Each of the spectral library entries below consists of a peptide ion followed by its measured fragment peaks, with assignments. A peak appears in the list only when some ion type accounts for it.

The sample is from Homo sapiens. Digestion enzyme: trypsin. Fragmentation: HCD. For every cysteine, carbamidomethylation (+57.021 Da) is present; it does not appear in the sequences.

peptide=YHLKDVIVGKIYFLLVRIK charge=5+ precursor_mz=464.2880
110.072,95 = immonium H; 120.081,346 = immonium F; 129.102,726 = y(1)-H2O+; 130.086,51 = y(1)-NH3+; 136.076,684 = immonium Y; 147.113,56 = y(1)+; 185.165,269 = int(VI-CO); 186.123,313 = int(GK); 187.108,94 = int(DV-CO); 213.161,44 = int(VI);
215.103,46 = int(DV); 233.165,107 = int(FL-CO); 242.184,42 = y(2)-H2O+; 251.149,87 = int(HL); 258.186,57 = y(4)++; 261.160,39 = int(FL); 273.134,52 = a(2)+; 283.144,270 = int(YF-CO); 301.128,723 = b(2)+; 311.139,112 = int(YF);
314.728,83 = y(5)++; 329.172,91 = b(5)++; 369.259,47 = int(LVR); 371.271,76 = y(6)++; 378.708,77 = b(6)++; 414.213,288 = b(3)+; 416.298,277 = y(3)+; 424.225,83 = int(IYF); 444.808,52 = y(7)++; 483.650,92 = y(12)+++;
515.365,758 = y(4)+; 526.335,99 = y(8)++; 582.882,67 = y(9)++; 611.425,76 = y(5)-NH3+; 628.450,1000 = y(5)+; 675.433,106 = y(11)++; 724.966,73 = y(12)++; 741.531,358 = y(6)+; 756.402,210 = b(6)+; 888.603,226 = y(7)+;
968.548,169 = b(8)+; 1051.667,85 = y(8)+
Estimated confidence: almost certain

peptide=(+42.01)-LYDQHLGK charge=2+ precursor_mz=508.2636
110.071,107 = immonium H; 128.107,1000 = a(1)+; 129.103,60 = y(1)-H2O+; 130.086,33 = y(1)-NH3+; 136.076,191 = immonium Y; 147.113,60 = y(1)+; 187.109,22 = y(2)-NH3+; 204.134,165 = y(2)+; 223.154,27 = int(HL-CO); 251.149,41 = int(HL);
266.124,21 = int(QH); 291.170,231 = a(2)+; 301.154,57 = b(2)-H2O+; 308.169,16 = int(HLG); 317.217,80 = y(3)+; 319.165,35 = b(2)+; 350.157,26 = b(5)++; 381.151,155 = int(DQH); 430.719,44 = y(7)++; 434.200,18 = b(3)+;
454.279,95 = y(4)+; 494.232,102 = int(DQHL); 499.260,118 = precursor-H2O++; 544.213,92 = int(YDQH); 565.316,36 = y(5)-NH3+; 582.330,93 = y(5)+; 679.364,29 = y(6)-H2O+; 680.345,24 = y(6)-NH3+; 697.362,508 = y(6)+; 812.408,18 = b(6)+;
842.430,32 = y(7)-H2O+; 860.426,580 = y(7)+
Estimated confidence: almost certain

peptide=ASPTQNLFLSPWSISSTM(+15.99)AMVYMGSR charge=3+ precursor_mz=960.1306
101.071,176 = immonium Q; 120.081,954 = immonium F; 136.076,364 = immonium Y; 159.092,446 = immonium W; 175.119,484 = y(1)+; 262.151,191 = y(2)+; 298.176,99 = int(LSP); 309.155,131 = int(PTQ-H2O); 319.172,699 = y(3)+; 327.165,317 = int(PTQ);
353.159,319 = int(SPW-H2O); 371.169,331 = int(SPW); 375.203,157 = int(NLF); 441.206,268 = int(PTQN); 450.213,555 = y(4)+; 484.256,126 = int(LSPW); 554.287,347 = int(PTQNL); 571.287,226 = int(PWSIS); 596.251,94 = y(5)-NH3+; 613.275,1000 = y(5)+;
694.353,176 = b(7)-H2O+; 695.339,263 = b(7)-NH3+; 712.349,993 = b(7)+; 841.404,210 = b(8)-H2O+; 843.380,570 = y(7)+; 859.428,152 = b(8)+; 910.395,166 = y(16)++; 914.422,697 = y(8)+; 955.480,212 = b(9)-NH3+; 972.509,279 = b(9)+;
1041.520,222 = b(10)-H2O+; 1059.543,285 = b(10)+; 1061.443,309 = y(9)+; 1098.504,177 = y(10)-CH4SO+; 1162.516,349 = y(10)+; 1249.543,276 = y(11)+; 1336.562,463 = y(12)+
Estimated confidence: highly likely